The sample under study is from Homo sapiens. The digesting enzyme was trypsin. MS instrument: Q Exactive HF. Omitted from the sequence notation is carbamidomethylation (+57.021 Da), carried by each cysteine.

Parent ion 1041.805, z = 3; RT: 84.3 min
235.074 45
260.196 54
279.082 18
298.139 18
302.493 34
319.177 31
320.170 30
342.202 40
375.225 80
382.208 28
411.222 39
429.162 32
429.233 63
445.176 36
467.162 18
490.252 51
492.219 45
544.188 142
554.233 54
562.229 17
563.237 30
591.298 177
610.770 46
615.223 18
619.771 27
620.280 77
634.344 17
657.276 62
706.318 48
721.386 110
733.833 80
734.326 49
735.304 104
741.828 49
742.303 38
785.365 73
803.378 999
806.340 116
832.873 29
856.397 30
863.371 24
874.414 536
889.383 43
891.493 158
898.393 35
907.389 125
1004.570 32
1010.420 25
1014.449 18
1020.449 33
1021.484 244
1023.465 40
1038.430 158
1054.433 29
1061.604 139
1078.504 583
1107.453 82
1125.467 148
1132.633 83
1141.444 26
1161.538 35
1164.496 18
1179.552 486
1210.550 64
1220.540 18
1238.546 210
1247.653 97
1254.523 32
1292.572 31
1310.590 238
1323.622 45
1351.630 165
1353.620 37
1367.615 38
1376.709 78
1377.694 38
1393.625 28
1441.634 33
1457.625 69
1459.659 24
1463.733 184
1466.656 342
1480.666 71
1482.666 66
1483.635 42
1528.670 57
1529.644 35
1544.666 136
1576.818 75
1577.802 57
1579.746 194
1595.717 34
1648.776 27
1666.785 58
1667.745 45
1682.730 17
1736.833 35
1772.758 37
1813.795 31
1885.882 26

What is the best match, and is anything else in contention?
YRGDQDATMSILDISM(ox)MTGFAPDTDDLK (98%)

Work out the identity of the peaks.
- SM(ox) internal, 235.074
- y2, 260.196
- M(ox)M internal, 279.082
- b2, 320.170
- ILD internal, 342.202
- y3, 375.225
- PDTD internal, 429.162
- SILD internal, 429.233
- SM(ox)MT internal, 467.162
- y4, 490.252
- b4, 492.219
- PDTDD internal, 544.188
- b10-H2O++, 554.233
- b10++, 563.237
- y5, 591.298
- b11-H2O++, 610.770
- b11++, 619.771
- b5, 620.280
- PDTDDL internal, 657.276
- y6, 706.318
- b13++, 733.833
- b6, 735.304
- y7-H2O, 785.365
- y7, 803.378
- b7, 806.340
- y8-H2O, 856.397
- y8, 874.414
- b8-H2O, 889.383
- b16-H2O++, 898.393
- b8, 907.389
- b18-H2O++, 1014.449
- y9, 1021.484
- b18++, 1023.465
- b9, 1038.430
- y10, 1078.504
- b10-H2O, 1107.453
- b10, 1125.467
- y11-H2O, 1161.538
- y11, 1179.552
- a11, 1210.550
- b11-H2O, 1220.540
- b11, 1238.546
- y12-H2O, 1292.572
- y12, 1310.590
- b12, 1351.630
- y26-H2O++, 1393.625
- y13, 1457.625
- b13, 1466.656
- y27++, 1480.666
- y14, 1544.666
- b14, 1579.746
- b15-H2O, 1648.776
- b15, 1666.785
- y16, 1772.758
- b16, 1813.795
Another precursor seems to contribute: AGAFCLSEDAGLGISSTASLR/2 at m/z 1042.01, with y7 721.386, y9 891.493, y10 1004.570, y12 1132.633, y13 1247.653, y14 1376.709, y15 1463.733, y16 1576.818